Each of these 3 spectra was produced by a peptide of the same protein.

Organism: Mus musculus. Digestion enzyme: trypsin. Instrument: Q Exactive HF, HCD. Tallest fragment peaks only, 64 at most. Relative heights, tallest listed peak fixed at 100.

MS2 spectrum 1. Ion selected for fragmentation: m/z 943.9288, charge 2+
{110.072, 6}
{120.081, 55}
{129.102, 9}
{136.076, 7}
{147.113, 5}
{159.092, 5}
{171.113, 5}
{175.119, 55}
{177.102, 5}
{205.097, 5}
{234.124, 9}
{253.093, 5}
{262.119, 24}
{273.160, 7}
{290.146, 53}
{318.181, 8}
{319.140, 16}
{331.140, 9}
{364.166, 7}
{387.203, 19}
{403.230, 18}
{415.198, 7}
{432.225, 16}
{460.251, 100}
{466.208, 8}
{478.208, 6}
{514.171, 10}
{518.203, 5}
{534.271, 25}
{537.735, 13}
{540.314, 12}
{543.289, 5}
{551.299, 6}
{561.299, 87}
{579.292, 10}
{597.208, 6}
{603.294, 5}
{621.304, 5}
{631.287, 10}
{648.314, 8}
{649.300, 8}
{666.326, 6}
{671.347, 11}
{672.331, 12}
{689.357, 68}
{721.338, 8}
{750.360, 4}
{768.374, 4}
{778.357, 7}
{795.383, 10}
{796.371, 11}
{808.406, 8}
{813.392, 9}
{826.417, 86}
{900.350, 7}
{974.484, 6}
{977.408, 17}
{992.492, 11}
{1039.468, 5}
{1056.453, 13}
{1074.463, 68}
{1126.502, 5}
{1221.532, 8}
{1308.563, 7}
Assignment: LGFNFSFPC[Trioxidation]HQTGLDR (0.90)
Labelled peaks: 110.072 immonium H, 120.081 immonium F, 171.113 b2+, 175.119 y1+, 177.102 internal-GF-CO, 205.097 internal-GF, 234.124 internal-FN-CO, 262.119 internal-FN, 290.146 y2+, 318.181 b3+, 319.140 internal-GFN, 403.230 y3+, 415.198 b4-NH3+, 432.225 b4+, 460.251 y4+, 466.208 internal-GFNF, 514.171 internal-PC[Trioxidation]HQ, 537.735 y9++, 543.289 y5-H2O+, 551.299 a5+, 561.299 y5+, 579.292 b5+, 648.314 b6-H2O+, 649.300 b6-NH3+, 666.326 b6+, 671.347 y6-H2O+, 672.331 y6-NH3+, 689.357 y6+, 795.383 b7-H2O+, 796.371 b7-NH3+, 808.406 y7-H2O+, 813.392 b7+, 826.417 y7+, 977.408 y8+, 1056.453 y9-H2O+, 1074.463 y9+, 1221.532 y10+, 1308.563 y11+

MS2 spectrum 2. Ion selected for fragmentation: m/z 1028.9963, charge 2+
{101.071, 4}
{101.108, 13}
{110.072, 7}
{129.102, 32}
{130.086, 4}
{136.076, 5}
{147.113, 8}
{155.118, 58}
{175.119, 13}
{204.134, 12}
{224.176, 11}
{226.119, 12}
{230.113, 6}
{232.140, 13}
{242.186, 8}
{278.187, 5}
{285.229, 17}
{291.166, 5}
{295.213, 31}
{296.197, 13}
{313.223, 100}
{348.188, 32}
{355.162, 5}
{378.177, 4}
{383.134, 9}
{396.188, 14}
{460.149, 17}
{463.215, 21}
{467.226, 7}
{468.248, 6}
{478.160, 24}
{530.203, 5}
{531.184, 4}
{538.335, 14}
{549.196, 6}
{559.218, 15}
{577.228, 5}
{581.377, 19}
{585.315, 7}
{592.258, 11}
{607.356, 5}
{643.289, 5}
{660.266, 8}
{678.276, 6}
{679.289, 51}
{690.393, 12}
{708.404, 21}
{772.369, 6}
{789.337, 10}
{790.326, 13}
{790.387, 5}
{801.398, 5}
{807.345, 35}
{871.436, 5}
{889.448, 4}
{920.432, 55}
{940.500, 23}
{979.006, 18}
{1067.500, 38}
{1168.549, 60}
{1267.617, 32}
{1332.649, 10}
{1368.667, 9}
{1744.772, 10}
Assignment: KLAPQC[Trioxidation]TVTFLQSEDGSGK (0.90)
Labelled peaks: 101.071 immonium Q, 101.108 a1+, 129.102 y1-H2O+, 130.086 y1-NH3+, 147.113 y1+, 204.134 y2+, 224.176 b2-H2O+, 226.119 internal-PQ, 242.186 b2+, 285.229 a3+, 291.166 y3+, 295.213 b3-H2O+, 296.197 b3-NH3+, 313.223 b3+, 348.188 y4+, 463.215 y5+, 478.160 internal-PQC[Trioxidation]T, 538.335 b5+, 577.228 internal-PQC[Trioxidation]TV, 592.258 y6+, 678.276 internal-PQC[Trioxidation]TVT, 679.289 y7+, 772.369 b7-H2O+, 789.337 y8-H2O+, 790.326 y8-NH3+, 807.345 y8+, 871.436 b8-H2O+, 889.448 b8+, 920.432 y9+, 1067.500 y10+, 1168.549 y11+, 1267.617 y12+, 1368.667 y13+, 1744.772 y16+

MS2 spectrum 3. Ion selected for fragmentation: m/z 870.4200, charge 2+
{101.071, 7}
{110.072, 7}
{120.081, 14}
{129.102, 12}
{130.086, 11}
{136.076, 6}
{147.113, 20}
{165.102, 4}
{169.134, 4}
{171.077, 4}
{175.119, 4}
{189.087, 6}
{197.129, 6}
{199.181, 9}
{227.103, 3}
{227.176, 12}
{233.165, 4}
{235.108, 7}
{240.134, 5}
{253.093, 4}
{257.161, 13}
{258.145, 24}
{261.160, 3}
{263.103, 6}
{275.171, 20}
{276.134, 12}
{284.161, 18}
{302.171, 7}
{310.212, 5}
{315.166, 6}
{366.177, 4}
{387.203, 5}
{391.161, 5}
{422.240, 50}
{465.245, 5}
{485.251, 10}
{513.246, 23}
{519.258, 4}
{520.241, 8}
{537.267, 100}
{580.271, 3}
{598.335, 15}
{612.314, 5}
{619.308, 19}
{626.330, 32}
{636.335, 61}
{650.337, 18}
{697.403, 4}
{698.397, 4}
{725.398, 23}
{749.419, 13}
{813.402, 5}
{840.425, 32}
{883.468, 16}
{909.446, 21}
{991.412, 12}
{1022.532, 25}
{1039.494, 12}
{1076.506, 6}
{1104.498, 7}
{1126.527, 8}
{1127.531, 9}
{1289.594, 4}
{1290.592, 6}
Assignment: LFDHIVDC[Trioxidation]IVDFQK (0.90)
Labelled peaks: 101.071 immonium Q, 110.072 immonium H, 120.081 immonium F, 129.102 y1-H2O+, 130.086 y1-NH3+, 147.113 y1+, 233.165 a2+, 235.108 internal-FD-CO, 253.093 internal-DH, 257.161 y2-H2O+, 258.145 y2-NH3+, 261.160 b2+, 263.103 internal-FD, 275.171 y2+, 276.134 internal-FQ, 366.177 internal-DHI, 391.161 internal-DFQ, 422.240 y3+, 465.245 internal-DHIV, 485.251 a4+, 513.246 b4+, 519.258 y4-H2O+, 520.241 y4-NH3+, 537.267 y4+, 598.335 a5+, 619.308 y5-NH3+, 626.330 b5+, 636.335 y5+, 697.403 a6+, 725.398 b6+, 749.419 y6+, 840.425 b7+, 991.412 b8+, 1076.506 a9+, 1104.498 b9+

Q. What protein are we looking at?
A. Hexokinase-3 (Hk3, Q3TRM8).

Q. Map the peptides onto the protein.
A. LGFNFSFPCHQTGLDR (161-176), LFDHIVDCIVDFQK (579-592), KLAPQCTVTFLQSEDGSGK (886-904).

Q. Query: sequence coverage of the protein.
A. The coverage comes to 49 of 922 residues, or 5%.